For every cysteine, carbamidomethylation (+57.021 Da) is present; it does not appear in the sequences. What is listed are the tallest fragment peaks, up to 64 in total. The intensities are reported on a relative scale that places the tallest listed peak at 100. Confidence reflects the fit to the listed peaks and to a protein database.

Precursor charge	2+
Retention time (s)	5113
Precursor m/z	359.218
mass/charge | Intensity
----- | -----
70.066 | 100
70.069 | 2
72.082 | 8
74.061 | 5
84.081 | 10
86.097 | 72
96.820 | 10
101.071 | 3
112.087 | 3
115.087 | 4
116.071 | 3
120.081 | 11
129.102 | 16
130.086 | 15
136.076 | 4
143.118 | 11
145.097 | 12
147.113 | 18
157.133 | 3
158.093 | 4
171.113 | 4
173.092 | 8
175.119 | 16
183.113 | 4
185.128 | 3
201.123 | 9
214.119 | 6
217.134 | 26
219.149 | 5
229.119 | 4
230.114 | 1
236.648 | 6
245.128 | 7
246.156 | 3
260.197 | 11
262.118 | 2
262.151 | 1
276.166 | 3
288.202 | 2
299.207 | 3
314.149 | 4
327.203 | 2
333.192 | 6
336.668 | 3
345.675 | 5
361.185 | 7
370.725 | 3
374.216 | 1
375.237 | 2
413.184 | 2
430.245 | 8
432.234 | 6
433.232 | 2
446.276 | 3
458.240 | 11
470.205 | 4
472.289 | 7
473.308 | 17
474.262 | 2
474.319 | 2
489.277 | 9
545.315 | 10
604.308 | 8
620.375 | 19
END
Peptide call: PFGGVIK 85%
PTMs: none
Specificity: one end was not made by the enzyme
Peak assignments:
y1: 147.11
y2: 260.20
y5: 473.31
y6: 620.38
b2: 245.13
b5: 458.24
y1-H2O: 129.10
y1-NH3: 130.09
a2: 217.13
a5: 430.25
internal GGV: 214.12
internal FGG: 262.12
internal GGVI: 327.20
internal FGGV: 361.19
immonium P: 70.07
immonium V: 72.08
immonium K-NH3: 84.08
immonium L/I: 86.10
immonium F: 120.08

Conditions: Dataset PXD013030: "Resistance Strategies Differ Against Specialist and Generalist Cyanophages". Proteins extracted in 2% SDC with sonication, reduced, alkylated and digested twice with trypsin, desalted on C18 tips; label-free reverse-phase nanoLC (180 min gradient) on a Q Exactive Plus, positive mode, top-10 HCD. Sample conditions: organism: Synechococcus; treatment: uninfected. The proteins had been digested by trypsin. Which fragmentation method? HCD.